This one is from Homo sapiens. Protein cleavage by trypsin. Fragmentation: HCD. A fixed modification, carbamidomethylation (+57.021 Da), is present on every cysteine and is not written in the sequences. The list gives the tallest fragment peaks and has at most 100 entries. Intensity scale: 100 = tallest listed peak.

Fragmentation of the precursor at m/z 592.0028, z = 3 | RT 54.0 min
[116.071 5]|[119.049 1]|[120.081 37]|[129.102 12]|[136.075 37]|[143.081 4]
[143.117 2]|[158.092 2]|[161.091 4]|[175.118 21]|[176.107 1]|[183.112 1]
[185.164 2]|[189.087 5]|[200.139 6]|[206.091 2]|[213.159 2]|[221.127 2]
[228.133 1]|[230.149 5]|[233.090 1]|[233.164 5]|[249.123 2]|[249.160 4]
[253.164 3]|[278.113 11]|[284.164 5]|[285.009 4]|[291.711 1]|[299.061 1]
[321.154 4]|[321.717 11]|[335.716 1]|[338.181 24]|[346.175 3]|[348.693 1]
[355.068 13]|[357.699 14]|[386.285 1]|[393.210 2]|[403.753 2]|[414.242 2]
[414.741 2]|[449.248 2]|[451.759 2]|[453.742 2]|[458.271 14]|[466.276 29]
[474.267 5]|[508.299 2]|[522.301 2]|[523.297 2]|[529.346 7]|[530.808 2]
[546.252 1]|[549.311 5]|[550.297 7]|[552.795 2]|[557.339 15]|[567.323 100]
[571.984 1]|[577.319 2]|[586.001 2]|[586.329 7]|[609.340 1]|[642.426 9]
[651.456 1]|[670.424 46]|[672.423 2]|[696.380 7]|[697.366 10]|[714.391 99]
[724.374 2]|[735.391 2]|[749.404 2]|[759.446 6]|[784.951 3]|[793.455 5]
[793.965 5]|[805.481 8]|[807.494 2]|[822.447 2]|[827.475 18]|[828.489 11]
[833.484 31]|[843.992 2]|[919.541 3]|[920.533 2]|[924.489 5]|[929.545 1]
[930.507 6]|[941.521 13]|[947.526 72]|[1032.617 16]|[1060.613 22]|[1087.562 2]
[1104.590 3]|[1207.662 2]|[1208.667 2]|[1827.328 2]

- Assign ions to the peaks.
  - F immonium, 120.081
- Y immonium, 136.075
- y1-NH3, 158.092
- a2, 161.091
- y1, 175.118
- int VL-CO, 185.164
- b2, 189.087
- int NL-CO, 200.139
- int VL, 213.159
- b4-NH3^2, 221.127
- int NL, 228.133
- int TK, 230.149
- int FT, 249.123
- int YN, 278.113
- y4^2, 284.164
- y2-NH3, 321.154
- b6^2, 335.716
- y2, 338.181
- y5-H2O^2, 348.693
- y5^2, 357.699
- int TKY, 393.210
- y6^2, 414.242
- y6^2 M+1, 414.741
- y3-NH3, 449.248
- b4, 458.271
- y3, 466.276
- b8^2, 474.267
- b9-NH3^2, 522.301
- a5, 529.346
- b9^2, 530.808
- y4-H2O, 549.311
- y4-NH3, 550.297
- y8^2, 552.795
- b5, 557.339
- y4, 567.323
- prec-H2O^3, 586.001
- prec-NH3^3, 586.329
- y9^2, 609.340
- a6, 642.426
- b6, 670.424
- y5-H2O, 696.380
- y5-NH3, 697.366
- y5, 714.391
- y12-NH3^2, 784.951
- y12^2, 793.455
- y6, 827.475
- b7, 833.484
- y13^2, 843.992
- y7-NH3, 924.489
- b8-NH3, 930.507
- y7, 941.521
- b8, 947.526
- a9, 1032.617
- b9, 1060.613
- y8-NH3, 1087.562
- y8, 1104.590

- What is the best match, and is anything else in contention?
  STLRVLYNLFTKYR - secure, 99%

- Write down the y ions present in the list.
  y1, y2, y3, y4, y5, y6, y7, y8, y9, y12 and y13.

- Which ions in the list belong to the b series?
  b2, b4, b5, b6, b7, b8 and b9.

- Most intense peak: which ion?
  Ion y4 is the peak at m/z 567.323: the last 4 residues (TKYR), charge 1+.

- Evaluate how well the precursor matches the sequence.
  -4.0 ppm, based on a calculated m/z of 592.0052.